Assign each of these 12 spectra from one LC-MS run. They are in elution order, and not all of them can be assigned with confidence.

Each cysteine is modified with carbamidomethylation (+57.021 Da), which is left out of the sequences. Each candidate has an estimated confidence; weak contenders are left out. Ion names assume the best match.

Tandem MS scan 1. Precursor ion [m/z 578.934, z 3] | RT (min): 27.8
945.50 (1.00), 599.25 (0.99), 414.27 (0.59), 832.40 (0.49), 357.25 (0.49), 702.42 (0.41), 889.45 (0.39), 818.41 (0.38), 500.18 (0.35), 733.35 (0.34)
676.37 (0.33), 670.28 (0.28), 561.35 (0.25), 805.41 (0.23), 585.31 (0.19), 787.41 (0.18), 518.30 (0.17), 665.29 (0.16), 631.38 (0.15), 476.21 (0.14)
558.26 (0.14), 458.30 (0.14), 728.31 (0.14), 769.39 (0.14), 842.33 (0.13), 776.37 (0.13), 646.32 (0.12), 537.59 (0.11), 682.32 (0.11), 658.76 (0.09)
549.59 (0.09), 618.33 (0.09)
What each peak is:
357.25 → y3+ +PIK
458.30 → y4+ +T
500.18 → b4+
599.25 → b5+ +V
670.28 → b6+ +A
832.40 → y7-NH3+
Proposed peptide: AKM(ox)EVATDEDFTPIK, carrying an aluminium ion in place of three protons (+23.958 Da) at an undetermined site
Estimated confidence: tentative, 40%

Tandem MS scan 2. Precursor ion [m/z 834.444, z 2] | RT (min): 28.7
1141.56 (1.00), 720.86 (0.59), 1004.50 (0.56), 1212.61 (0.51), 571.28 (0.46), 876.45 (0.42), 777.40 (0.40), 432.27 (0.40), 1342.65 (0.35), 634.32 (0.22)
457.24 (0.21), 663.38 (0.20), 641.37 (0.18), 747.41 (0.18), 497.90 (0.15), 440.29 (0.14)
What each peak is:
634.32 → y6+
747.41 → y7+ +L
876.45 → y8+ +E
1004.50 → y9+ +Q
1141.56 → y10+ +H
571.28 → y10++
1212.61 → y11+ +A
720.86 → y13++ +VE
777.40 → y14++ +L
663.38 → b6+
Proposed peptide: ILVEAHQELSDGSIR at M+1
Estimated confidence: confident, 99%
Molecular formula: C71H119N21O25; Order taken from the database: V3-E4, S10-R15

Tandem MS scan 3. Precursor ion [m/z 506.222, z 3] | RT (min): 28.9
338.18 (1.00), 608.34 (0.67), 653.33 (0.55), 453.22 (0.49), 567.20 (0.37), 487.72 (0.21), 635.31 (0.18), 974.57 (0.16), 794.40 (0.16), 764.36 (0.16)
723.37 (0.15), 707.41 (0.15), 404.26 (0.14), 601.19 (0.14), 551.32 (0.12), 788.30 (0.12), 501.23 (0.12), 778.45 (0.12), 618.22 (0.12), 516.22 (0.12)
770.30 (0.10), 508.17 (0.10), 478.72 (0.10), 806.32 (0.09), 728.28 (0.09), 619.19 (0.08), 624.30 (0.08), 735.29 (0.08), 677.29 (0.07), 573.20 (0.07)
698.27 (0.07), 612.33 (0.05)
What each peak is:
338.18 → y2+ +YR
453.22 → y3+ +D
653.33 → y5+ +SL
806.32 → y6+ +E(al)
487.72 → y8++ +PA
516.22 → y9++ +G
635.31 → y5-H2O+
788.30 → y6-H2O+
Proposed peptide: VQEEGPAESLDYR plus an aluminium ion in place of three protons (+23.958 Da), site not determined
Estimated confidence: fairly confident, 90%

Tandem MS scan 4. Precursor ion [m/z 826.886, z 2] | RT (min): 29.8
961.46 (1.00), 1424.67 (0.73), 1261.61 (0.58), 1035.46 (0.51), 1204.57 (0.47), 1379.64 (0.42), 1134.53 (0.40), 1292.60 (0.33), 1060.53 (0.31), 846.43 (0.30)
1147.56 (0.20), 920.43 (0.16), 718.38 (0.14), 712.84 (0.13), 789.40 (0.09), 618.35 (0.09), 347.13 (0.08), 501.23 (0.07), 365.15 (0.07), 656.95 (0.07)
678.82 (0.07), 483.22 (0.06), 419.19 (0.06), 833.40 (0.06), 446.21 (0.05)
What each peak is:
419.19 → y3+ +EDR
718.38 → y6+ +SLV
833.40 → y7+ +D
920.43 → y8+ +S
1035.46 → y9+ +D
1134.53 → y10+ +V
1292.60 → y12+ +SA
1379.64 → y13+ +S
501.23 → b6-H2O+
Proposed peptide: SSVSSAVDSDSLVEDR
Estimated confidence: confident, 99%
Molecular formula: C65H109N19O31; Protein's organism: Arabidopsis thaliana; Specificity: one end was not made by the enzyme; Order taken from the database: S1-V3, S5-A6, S11-V13, E14-R16

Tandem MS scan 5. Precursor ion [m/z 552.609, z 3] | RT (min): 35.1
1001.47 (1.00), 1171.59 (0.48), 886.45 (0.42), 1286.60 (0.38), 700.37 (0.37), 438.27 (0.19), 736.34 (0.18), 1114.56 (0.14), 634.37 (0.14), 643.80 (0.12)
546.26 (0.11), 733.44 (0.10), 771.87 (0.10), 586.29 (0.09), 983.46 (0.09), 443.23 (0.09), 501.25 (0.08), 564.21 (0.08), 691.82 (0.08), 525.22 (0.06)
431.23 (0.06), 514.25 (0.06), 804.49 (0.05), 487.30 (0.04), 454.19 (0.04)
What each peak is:
438.27 → y3+ +YKK
700.37 → y5+ +FD
886.45 → y6+ +W
1001.47 → y7+ +D
501.25 → y7++
1114.56 → y8+ +I
1171.59 → y9+ +G
586.29 → y9++
1286.60 → y10+ +D
643.80 → y10++
736.34 → y12++ +AN
771.87 → y13++ +A
983.46 → y7-H2O+
691.82 → y11-H2O++
525.22 → b6-NH3+
564.21 → int DWFD
Proposed peptide: LAANDGIDWFDYKK
Estimated confidence: confident, 99%
Molecular formula: C77H110N18O23; Specificity: one end was not made by the enzyme; Order taken from the database: A3-N4, F10-D11, Y12-K14

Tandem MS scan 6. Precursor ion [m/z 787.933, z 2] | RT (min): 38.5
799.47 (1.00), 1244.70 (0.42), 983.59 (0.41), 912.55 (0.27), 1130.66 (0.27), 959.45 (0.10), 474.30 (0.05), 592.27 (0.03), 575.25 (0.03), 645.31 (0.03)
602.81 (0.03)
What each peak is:
474.30 → y4+
799.47 → y7+ +PID
912.55 → y8+ +I
983.59 → y9+ +A
1130.66 → y10+ +F
1244.70 → y11+ +N
592.27 → b6+
575.25 → b6-NH3+
Proposed peptide: SSGVNFAIPIDTVVR
Estimated confidence: fairly confident, 90%
Molecular formula: C70H115N19O22; Specificity: one end was not made by the enzyme; Order taken from the database: S1-V4, P9-D11, T12-R15

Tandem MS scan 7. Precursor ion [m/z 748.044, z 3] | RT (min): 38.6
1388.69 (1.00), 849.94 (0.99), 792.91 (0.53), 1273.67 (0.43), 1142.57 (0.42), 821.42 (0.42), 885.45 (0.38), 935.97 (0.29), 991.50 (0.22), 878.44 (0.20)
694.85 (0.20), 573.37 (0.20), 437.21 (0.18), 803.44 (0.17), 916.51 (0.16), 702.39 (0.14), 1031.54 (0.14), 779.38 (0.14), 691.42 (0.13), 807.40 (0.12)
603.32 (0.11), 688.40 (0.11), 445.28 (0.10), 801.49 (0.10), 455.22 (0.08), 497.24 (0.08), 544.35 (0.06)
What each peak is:
445.28 → y4+
573.37 → y5+ +K
688.40 → y6+ +D
801.49 → y7+ +L
916.51 → y8+ +D
1031.54 → y9+ +D
1273.67 → y11+ +LT(fo)
1388.69 → y12+ +D
694.85 → y12++
792.91 → y14++ +PV
821.42 → y15++ +G
849.94 → y16++ +G
885.45 → y17++ +A
935.97 → y18++ +T
1142.57 → y10-H2O+
991.50 → y19-H2O++
455.22 → b4-H2O+
Proposed peptide: ELETAGGPVDLT(fo)DDLDKLQGK
Estimated confidence: fairly confident, 90%
Molecular formula: C95H156N24O38; Order taken from the database: E1-E3, P8-V9, L11-T12, L18-K21

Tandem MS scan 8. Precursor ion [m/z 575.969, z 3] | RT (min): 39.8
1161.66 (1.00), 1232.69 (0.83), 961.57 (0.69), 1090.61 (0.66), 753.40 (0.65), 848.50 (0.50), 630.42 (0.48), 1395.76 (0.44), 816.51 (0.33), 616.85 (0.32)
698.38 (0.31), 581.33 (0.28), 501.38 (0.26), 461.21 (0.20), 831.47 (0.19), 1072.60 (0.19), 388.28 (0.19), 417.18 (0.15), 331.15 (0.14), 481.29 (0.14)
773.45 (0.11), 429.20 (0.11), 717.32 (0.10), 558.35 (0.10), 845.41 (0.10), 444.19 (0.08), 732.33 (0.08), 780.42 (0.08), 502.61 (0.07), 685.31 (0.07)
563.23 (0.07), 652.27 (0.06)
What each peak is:
501.38 → y4+
630.42 → y5+ +E
848.50 → y6+ +W(diox)
961.57 → y7+ +L
481.29 → y7++
1090.61 → y8+ +E
1161.66 → y9+ +A
581.33 → y9++
1232.69 → y10+ +A
616.85 → y10++
1395.76 → y11+ +Y
698.38 → y11++
331.15 → b3+ +MAQ
831.47 → y6-NH3+
1072.60 → y8-H2O+
753.40 → y12-H2O++
461.21 → int ELW(diox)
Proposed peptide: MAQYAAELW(diox)ELLKK
Estimated confidence: fairly confident, 90%
Molecular formula: C79H124N18O23S; Order taken from the database: M1-Q3, L11-K14

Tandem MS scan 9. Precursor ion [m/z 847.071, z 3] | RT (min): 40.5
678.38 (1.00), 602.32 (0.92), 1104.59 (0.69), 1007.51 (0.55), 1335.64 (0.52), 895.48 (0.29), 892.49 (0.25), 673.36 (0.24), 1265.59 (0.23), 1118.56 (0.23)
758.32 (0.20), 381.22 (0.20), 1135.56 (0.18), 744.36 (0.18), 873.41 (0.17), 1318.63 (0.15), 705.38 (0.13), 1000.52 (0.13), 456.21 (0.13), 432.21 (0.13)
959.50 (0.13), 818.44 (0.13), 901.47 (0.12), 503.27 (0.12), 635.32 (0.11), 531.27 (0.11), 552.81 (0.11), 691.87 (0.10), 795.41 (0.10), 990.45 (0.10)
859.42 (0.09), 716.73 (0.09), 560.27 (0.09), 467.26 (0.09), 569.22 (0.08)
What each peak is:
381.22 → y3+ +FSK
678.38 → y6+ +PSL
892.49 → y8+ +VD
1007.51 → y9+ +D
1135.56 → y10+ +Q
1335.64 → y12+ +AE
531.27 → b6+
873.41 → b10+
1118.56 → y10-NH3+
1318.63 → y12-NH3+
467.26 → b6-CH4SO+
503.27 → a6+
Proposed peptide: GGVM(ox)AVADGVSGWAEQDVDPSLFSK at M+1
Estimated confidence: fairly confident, 90%
Molecular formula: C110H168N28O39S; Order taken from the database: G1-V6, A7-V10, S11-W13, A14-E15, V18-D19, P20-L22, F23-K25

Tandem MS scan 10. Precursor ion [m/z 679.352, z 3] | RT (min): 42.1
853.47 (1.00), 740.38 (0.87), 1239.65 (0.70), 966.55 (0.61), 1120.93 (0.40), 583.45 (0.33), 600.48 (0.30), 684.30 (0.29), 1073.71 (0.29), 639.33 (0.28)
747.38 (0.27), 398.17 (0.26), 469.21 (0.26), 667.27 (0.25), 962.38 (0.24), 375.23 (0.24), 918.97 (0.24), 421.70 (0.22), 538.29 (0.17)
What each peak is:
375.23 → y3+ +LDK
538.29 → y4+ +Y
639.33 → y5+ +T
740.38 → y6+ +T
853.47 → y7+ +L
966.55 → y8+ +L
1239.65 → y10+ +SW
398.17 → int PADN
469.21 → int PADNA
Proposed peptide: SLPADNAQSWLLTTYLDK
Estimated confidence: fairly confident, 90%
Molecular formula: C92H142N22O30; Specificity: one end was not made by the enzyme; Order taken from the database: S1-Q8, S9-W10, L16-K18

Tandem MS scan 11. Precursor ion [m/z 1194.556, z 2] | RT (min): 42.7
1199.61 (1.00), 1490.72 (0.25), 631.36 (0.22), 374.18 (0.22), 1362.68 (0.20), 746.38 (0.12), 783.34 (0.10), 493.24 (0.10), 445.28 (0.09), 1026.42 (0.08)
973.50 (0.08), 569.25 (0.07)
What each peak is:
445.28 → y4+
631.36 → y5+ +W
746.38 → y6+ +D
973.50 → y8+ +QV
1199.61 → y10+ +PE
1362.68 → y11+ +Y
1490.72 → y13+ +GA
783.34 → b6+
1026.42 → b9+ +DGA
569.25 → int PEQVD
Proposed peptide: PEFFFDDGAYPEQVDWIGQK
Estimated confidence: fairly confident, 90%
Molecular formula: C113H150N24O34; Order taken from the database: P1-D6, G8-A9, P11-E12, Q13-V14, I17-K20

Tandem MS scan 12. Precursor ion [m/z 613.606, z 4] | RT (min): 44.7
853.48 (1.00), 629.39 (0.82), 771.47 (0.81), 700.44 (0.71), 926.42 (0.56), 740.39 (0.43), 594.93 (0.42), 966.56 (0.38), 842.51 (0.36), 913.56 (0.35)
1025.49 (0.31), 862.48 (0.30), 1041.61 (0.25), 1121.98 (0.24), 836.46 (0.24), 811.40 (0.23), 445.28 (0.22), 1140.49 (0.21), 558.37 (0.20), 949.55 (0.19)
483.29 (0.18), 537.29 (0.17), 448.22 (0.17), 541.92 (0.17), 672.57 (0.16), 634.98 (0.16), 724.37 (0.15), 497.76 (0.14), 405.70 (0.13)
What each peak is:
445.28 → y4+
558.37 → y5+ +I
629.39 → y6+ +A
700.44 → y7+ +A
771.47 → y8+ +A
842.51 → y9+ +A
913.56 → y10+ +A
1041.61 → y12+ +GA
740.39 → b7+
853.48 → b8+ +L
966.56 → b9+ +L
537.29 → b5-NH3+
836.46 → b8-NH3+
949.55 → b9-NH3+
Proposed peptide: QLALQEGLLVGISSGAAAAAAIQVAK at M+1
Estimated confidence: fairly confident, 90%
Molecular formula: C108H188N30O34; Protein's organism: Arabidopsis thaliana; Order taken from the database: Q1-G7, V10-S14, G15-A16, Q23-K26

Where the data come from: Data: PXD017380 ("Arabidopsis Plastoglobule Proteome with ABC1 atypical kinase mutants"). The sample was sourced from Arabidopsis thaliana. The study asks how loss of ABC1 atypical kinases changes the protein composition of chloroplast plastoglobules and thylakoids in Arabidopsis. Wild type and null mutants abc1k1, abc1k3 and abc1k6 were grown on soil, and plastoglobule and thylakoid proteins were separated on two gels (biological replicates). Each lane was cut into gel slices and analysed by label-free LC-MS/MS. Enzyme: trypsin. Mass spectrometer: Q Exactive.